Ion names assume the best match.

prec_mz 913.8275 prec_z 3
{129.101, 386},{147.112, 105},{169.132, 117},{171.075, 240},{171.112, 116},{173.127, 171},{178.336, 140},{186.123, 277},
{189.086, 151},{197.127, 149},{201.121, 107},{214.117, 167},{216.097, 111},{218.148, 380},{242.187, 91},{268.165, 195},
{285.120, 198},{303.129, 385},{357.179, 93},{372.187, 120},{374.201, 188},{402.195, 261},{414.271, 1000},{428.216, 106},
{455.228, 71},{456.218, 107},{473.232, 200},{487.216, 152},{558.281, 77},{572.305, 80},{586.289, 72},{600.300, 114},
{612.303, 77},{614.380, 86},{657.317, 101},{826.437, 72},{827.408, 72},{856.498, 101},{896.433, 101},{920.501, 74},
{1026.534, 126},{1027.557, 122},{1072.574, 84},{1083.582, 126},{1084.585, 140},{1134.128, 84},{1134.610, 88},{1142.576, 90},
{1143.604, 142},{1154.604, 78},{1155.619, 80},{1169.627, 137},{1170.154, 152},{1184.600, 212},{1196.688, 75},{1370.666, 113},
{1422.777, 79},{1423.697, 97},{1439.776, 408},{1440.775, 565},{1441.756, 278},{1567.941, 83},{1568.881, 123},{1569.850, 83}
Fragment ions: 147.112 (y1); 218.148 (y2); 414.271 (y4); 614.380 (y6); 856.498 (y8); 1072.574 (y10); 1143.604 (y11); 1440.775 (y14); 1568.881 (y15); 1084.585 (y22^2+); 1134.128 (y23^2+); 1169.627 (y24^2+); 189.086 (b2); 303.129 (b3); 402.195 (b4); 473.232 (b5); 572.305 (b6); 129.101 (y1-H2O); 201.121 (y2-NH3); 1422.777 (y14-H2O); 171.075 (b2-H2O); 285.120 (b3-H2O); 455.228 (b5-H2O); 1154.604 (b24-H2O^2+); 374.201 (a4); 169.132 (PV-CO internal); 171.112 (VA internal); 186.123 (NV-CO internal); 197.127 (PV internal); 214.117 (NV internal); 216.097 (TN internal); 242.187 (LK internal); 268.165 (PVA internal)
ID: STNVAVDSGGGLLKPTVASQ[+0.9840]NQSLPVAK - 65%; or STNVAVDSGGGLLKPTVASQN[+0.9840]QSLPVAK - 20%; or STNVAVDSGGGLLKPTVASQNQ[+0.9840]SLPVAK - 5%
From protein: Isoform 2 of Phosphatidylinositol-binding clathrin assembly protein (Picalm, Q7M6Y3-2) | Species: Mus musculus | Observed mass: 2738.461 Da

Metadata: Sample from Mus musculus. Experimental condition: material: liver; extract: carbamyl-lysine peptide immunoenrichment. Protein cleavage by trypsin. The measurements used Orbitrap Fusion Lumos as the mass spectrometer and HCD for fragmentation.